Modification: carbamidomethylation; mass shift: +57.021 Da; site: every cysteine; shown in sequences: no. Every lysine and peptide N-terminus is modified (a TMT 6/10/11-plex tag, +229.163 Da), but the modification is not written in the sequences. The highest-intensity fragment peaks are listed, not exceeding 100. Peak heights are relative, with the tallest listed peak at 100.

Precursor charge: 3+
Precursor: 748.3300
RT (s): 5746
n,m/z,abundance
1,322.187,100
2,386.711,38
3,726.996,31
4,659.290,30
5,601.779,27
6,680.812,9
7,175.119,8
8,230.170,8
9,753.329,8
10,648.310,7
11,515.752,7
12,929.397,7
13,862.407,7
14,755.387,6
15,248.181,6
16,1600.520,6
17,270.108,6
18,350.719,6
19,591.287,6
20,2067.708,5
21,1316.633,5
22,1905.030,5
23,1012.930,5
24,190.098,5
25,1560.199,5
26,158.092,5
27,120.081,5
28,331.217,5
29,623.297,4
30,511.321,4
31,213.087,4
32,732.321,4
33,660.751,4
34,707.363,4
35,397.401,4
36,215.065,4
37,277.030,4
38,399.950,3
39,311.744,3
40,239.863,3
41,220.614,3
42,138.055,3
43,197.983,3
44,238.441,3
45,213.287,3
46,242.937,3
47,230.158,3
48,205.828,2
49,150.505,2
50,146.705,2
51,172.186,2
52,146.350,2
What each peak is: y2 = 322.187, b5 2+ = 386.711, p-CH4SO 3+ = 726.996, b10 2+ = 659.290, b9 2+ = 601.779, y1 = 175.119, intact tag = 230.170, b12 2+ = 753.329, b7 2+ = 515.752, y8-CH4SO = 862.407, b5-NH3 = 755.387, internal GPD = 270.108, y5 = 591.287, y1-NH3 = 158.092, imm. F = 120.081, b3-NH3 = 511.321, internal PD = 213.087
Candidate sequences:
1. AAREDEEGDDSTM(+15.99)GPDFR (90%)
Chemical formula: C87[13C]4H140N25[15N]O38S; Mass error: +1.5 ppm; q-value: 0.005

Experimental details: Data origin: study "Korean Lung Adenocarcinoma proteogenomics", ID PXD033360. Material from Homo sapiens was analysed. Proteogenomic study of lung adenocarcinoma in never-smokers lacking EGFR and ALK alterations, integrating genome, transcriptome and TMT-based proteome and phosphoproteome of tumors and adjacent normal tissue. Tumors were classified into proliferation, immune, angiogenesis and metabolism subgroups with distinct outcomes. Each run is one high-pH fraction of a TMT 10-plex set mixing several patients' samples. Sample details: material: lung tissue; clinical group: never-smoker lung adenocarcinoma without EGFR or ALK alteration; extract: tryptic peptides, high-pH reversed-phase fraction, global proteome; fraction: 17. The sample was digested using trypsin. Spectra were recorded on Q Exactive using HCD fragmentation.